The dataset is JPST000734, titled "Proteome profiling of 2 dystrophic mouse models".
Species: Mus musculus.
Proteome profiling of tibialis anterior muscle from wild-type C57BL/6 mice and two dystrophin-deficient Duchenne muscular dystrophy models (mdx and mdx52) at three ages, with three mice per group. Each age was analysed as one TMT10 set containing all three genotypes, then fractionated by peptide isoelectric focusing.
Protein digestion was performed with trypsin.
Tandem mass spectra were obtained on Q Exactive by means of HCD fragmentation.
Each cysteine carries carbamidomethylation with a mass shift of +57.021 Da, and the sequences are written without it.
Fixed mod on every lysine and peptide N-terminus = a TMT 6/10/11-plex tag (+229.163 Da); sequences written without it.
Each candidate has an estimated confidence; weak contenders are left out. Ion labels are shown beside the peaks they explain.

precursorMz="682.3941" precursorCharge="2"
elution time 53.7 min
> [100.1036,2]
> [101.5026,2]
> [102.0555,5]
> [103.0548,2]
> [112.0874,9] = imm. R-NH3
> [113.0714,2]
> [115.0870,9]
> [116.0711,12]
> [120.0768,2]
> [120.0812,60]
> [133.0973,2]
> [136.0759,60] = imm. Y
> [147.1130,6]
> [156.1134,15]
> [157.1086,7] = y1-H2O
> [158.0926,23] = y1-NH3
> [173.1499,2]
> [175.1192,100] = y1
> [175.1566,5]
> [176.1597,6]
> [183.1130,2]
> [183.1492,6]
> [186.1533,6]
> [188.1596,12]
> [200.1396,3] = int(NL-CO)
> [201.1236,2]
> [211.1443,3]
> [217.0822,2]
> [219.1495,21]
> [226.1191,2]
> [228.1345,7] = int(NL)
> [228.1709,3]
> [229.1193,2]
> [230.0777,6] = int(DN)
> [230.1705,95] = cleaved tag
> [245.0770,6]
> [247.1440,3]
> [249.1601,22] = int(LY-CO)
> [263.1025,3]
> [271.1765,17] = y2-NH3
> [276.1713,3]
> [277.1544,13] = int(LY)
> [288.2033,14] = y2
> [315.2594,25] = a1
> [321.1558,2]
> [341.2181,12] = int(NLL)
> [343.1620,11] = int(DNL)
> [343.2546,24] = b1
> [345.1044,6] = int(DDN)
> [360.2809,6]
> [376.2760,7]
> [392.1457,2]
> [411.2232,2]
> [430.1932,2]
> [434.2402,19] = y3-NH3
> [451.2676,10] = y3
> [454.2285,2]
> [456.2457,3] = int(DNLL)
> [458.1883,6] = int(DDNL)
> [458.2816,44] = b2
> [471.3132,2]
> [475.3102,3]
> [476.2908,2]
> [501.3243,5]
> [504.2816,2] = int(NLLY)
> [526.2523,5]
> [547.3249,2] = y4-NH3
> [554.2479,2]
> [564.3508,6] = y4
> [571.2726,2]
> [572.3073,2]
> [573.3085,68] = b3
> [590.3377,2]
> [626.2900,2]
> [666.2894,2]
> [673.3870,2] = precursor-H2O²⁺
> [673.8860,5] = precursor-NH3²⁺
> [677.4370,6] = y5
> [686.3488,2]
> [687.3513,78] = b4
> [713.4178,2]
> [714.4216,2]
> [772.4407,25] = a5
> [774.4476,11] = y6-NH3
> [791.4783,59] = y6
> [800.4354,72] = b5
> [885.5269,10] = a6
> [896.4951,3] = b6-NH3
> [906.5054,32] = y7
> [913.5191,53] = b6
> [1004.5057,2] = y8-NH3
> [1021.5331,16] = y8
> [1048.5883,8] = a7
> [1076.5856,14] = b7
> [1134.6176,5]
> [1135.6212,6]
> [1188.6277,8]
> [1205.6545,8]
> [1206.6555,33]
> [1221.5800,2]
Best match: LDDNLLYLR
Posterior probability: 0.99
Competing matches: none in contention
Mods: only the fixed ones; Formula: C59[13C]4H103N14[15N]O18; Intensity explained: 76%; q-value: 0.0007; Species: Mus musculus; Measured neutral mass: 1362.774 Da